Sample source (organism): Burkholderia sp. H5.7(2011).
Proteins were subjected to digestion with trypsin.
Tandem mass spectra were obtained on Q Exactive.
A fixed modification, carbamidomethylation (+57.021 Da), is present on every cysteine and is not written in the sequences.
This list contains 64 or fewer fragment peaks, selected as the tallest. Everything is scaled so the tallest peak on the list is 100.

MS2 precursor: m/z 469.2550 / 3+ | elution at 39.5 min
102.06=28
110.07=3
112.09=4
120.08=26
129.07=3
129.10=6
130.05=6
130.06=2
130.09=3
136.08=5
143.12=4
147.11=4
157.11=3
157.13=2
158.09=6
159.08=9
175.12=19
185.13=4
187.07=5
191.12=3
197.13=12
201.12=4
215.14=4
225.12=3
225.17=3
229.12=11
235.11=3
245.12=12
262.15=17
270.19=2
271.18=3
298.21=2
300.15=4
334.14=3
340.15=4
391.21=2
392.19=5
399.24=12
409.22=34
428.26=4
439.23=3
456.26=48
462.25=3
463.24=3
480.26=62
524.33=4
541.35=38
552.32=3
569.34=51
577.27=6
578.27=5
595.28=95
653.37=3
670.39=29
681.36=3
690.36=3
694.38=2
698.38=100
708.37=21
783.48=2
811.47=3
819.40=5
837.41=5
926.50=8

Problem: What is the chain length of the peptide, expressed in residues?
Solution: Residues: 12.

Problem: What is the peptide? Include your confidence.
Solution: RIEGLEIDAFSR (confident, 99%)

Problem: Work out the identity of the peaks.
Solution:
175.12  y1
262.15  y2
409.22  y3
480.26  y4
595.28  y5
708.37  y6
837.41  y7
270.19  b2
399.24  b3
456.26  b4
569.34  b5
698.38  b6
811.47  b7
926.50  b8
157.11  y1-H2O
158.09  y1-NH3
245.12  y2-NH3
391.21  y3-H2O
392.19  y3-NH3
462.25  y4-H2O
463.24  y4-NH3
577.27  y5-H2O
690.36  y6-H2O
819.40  y7-H2O
191.12  b3-H2O++
439.23  b4-NH3
552.32  b5-NH3
681.36  b6-NH3
428.26  a4
541.35  a5
670.39  a6
783.48  a7
159.08  int EG-CO
187.07  int EG
201.12  int ID-CO
229.12  int ID
235.11  int FS
300.15  int IEG
334.14  int DAF
102.06  immonium E
112.09  immonium R-NH3
120.08  immonium F

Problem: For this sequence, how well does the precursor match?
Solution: Calculation gives m/z 469.2527, hence an error of +5.0 ppm.